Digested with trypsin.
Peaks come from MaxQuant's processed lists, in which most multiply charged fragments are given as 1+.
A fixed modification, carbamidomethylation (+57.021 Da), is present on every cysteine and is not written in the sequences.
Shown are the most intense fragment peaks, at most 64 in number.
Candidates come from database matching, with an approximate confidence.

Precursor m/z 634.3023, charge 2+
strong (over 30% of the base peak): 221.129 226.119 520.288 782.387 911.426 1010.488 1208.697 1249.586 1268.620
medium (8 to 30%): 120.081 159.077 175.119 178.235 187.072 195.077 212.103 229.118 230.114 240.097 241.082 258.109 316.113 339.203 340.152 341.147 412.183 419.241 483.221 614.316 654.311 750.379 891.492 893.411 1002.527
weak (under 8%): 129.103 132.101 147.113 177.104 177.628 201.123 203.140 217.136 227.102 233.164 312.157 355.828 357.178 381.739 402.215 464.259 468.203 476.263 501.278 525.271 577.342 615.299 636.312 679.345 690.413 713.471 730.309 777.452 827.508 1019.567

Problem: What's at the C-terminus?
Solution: Arginine [R].

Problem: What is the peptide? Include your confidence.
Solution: QEVEFDTPFR - very high

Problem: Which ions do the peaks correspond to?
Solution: 1010.488 (y8), 520.288 (y4), 911.426 (y7), 782.387 (y6), 258.109 (b2), 240.097 (b2-H2O), 419.241 (y3), 340.152 (b3-NH3), 230.114 (a2), 893.411 (y7-H2O), 120.081 (immonium F), 175.119 (y1), 241.082 (b2-NH3), 229.118 (internal EV), 730.309 (b6-H2O), 201.123 (internal EV-CO), 402.215 (y3-NH3), 357.178 (b3)

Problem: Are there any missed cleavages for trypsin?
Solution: None were missed.

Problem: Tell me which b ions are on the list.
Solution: b2 and b3.

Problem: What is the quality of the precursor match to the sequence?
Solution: The theoretical m/z is 634.3013, which gives an error of +1.6 ppm.

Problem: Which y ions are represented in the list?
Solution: y1, y3, y4, y6, y7 and y8.